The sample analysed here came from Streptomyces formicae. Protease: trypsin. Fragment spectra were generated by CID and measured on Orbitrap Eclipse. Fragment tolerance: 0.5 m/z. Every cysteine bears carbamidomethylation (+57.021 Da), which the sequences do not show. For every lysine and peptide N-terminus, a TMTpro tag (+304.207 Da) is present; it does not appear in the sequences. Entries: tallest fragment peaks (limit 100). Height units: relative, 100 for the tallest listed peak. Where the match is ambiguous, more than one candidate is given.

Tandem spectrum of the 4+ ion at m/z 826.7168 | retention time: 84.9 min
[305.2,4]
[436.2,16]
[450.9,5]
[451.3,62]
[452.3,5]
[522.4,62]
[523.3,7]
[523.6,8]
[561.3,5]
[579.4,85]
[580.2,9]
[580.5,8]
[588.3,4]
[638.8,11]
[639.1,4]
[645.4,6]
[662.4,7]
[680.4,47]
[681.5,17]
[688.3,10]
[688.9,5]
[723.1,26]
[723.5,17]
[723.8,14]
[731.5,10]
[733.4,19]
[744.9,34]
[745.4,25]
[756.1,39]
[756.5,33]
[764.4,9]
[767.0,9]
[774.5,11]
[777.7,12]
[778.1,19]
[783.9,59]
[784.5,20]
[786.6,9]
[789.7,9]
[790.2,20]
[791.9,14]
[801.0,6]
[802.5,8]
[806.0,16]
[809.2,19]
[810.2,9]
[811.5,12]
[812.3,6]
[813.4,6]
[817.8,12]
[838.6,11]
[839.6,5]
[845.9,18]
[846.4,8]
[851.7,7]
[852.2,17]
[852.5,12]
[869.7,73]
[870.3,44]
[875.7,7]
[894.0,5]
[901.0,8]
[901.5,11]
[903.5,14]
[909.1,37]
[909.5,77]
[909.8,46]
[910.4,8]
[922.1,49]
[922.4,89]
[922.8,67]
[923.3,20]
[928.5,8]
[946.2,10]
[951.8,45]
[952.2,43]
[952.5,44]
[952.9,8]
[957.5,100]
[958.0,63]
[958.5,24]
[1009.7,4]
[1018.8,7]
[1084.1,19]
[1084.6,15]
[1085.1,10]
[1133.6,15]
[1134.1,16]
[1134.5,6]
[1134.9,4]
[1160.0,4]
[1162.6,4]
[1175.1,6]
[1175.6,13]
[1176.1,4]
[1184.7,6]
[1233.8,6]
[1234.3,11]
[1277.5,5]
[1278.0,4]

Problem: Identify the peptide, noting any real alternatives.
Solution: TKDCFDIPSQLPGVVTVSATGAK
P(correct): 0.99
Alternatives: -

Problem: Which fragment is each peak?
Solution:
451.3,y1
452.3,y1 isotope
522.4,y2
523.3,y2 isotope
561.3,y3-H2O
579.4,y3
662.4,y4-H2O
680.4,y4
681.5,y4 isotope
688.3,b6 2+
733.4,y5-H2O
744.9,b7 2+
838.6,y6 or b2
901.0,b10 2+
957.5,b11 2+
1084.1,b14 2+
1134.1,b15 2+
1277.5,b18 2+

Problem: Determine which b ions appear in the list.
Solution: b6, b7, b10, b11, b14, b15 and b18.

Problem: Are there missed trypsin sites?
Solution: Cleavage was missed after K2, for a total of 1.

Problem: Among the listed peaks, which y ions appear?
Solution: y1, y2, y3 and y4.